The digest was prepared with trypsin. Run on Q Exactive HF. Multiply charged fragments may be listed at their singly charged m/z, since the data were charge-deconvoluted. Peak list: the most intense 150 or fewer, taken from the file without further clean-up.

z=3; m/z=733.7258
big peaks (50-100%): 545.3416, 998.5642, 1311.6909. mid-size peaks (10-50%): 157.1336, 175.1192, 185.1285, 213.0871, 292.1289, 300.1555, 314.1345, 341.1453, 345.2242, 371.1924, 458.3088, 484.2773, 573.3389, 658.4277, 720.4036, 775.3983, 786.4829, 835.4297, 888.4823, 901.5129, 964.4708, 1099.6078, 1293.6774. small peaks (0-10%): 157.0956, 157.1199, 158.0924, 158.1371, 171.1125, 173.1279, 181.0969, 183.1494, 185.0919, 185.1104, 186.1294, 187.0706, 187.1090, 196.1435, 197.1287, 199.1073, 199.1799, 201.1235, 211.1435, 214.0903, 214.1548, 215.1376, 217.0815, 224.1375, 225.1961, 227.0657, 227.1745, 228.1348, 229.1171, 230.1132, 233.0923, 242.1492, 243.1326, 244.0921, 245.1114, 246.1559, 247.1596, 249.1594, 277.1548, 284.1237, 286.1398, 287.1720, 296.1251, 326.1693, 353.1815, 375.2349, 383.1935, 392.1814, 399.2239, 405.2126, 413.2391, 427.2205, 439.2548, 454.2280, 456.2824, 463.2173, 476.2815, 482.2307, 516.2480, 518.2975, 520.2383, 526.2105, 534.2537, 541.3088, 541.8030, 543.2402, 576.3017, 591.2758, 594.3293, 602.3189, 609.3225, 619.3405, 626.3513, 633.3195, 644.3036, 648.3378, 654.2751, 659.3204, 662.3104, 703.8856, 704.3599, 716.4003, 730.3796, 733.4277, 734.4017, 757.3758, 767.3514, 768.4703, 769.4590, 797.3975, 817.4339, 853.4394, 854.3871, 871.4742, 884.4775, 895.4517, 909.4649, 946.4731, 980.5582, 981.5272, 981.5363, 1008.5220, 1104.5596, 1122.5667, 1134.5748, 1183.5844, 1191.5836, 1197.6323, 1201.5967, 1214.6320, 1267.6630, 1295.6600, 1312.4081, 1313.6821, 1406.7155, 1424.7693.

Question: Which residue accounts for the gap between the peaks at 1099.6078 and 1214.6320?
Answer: The two peaks differ by 115.0242; this matches aspartate (D), residue mass 115.0269.

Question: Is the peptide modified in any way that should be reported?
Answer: None to report.

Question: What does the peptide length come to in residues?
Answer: A total of 20 residues.

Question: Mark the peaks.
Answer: a2 at 157.1336 | y1-17 at 158.0924 | a2 M+1 at 158.1371 | internal VA at 171.1125 | internal LS-28 at 173.1279 | y1 at 175.1192 | internal TP-18 at 181.0969 | internal LP-28 at 183.1494 | internal PD-28 at 185.0919 | b2 at 185.1285 | b2 M+1 at 186.1294 | internal AD at 187.0706 | internal TP at 199.1073 | internal LS at 201.1235 | internal LP at 211.1435 | internal PD at 213.0871 | internal PD M+1 at 214.0903 | internal QL-28 at 214.1548 | internal DT at 217.0815 | internal DL at 229.1171 | internal QL at 242.1492 | internal DQ at 244.0921 | y2 at 246.1559 | y2 M+1 at 247.1596 | internal LY-28 at 249.1594 | internal LY at 277.1548 | internal YQ at 292.1289 | internal PDT-18 at 296.1251 | internal IAD at 300.1555 | internal PDT at 314.1345 | internal LPD at 326.1693 | internal PDQ at 341.1453 | y3 at 345.2242 | b4-18 at 353.1815 | b4 at 371.1924 | internal DLY at 392.1814 | internal LYQ at 405.2126 | internal IADL at 413.2391 | internal LPDT at 427.2205 | internal QLPD at 454.2280 | a5 at 456.2824 | y4 at 458.3088 | internal ADLY at 463.2173 | b5 at 484.2773 | internal LYQL at 518.2975 | internal DLYQ at 520.2383 | internal PDTPD at 526.2105 | y10-18(2+) at 541.3088 | y5 at 545.3416 | internal PDTPDQ at 654.2751 | y6 at 658.4277 | y13-18(2+) at 703.8856 | y7-18 at 768.4703 | y7-17 at 769.4590 | b7 at 775.3983 | y7 at 786.4829 | y8-17 at 884.4775 | b8 at 888.4823 | y8 at 901.5129 | y9-18 at 980.5582 | y9-17 at 981.5363 | y9 at 998.5642 | y10 at 1099.6078 | y11 at 1214.6320 | y12-18 at 1293.6774 | y12 at 1311.6909 | y13 at 1424.7693

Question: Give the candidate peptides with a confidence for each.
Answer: AIADLYQLPDTPDQLSLVAR
Assignment confidence: almost certain
Alternative assignments: none in contention

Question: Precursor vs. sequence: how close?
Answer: The theoretical m/z is 733.7267, which gives an error of -1.2 ppm.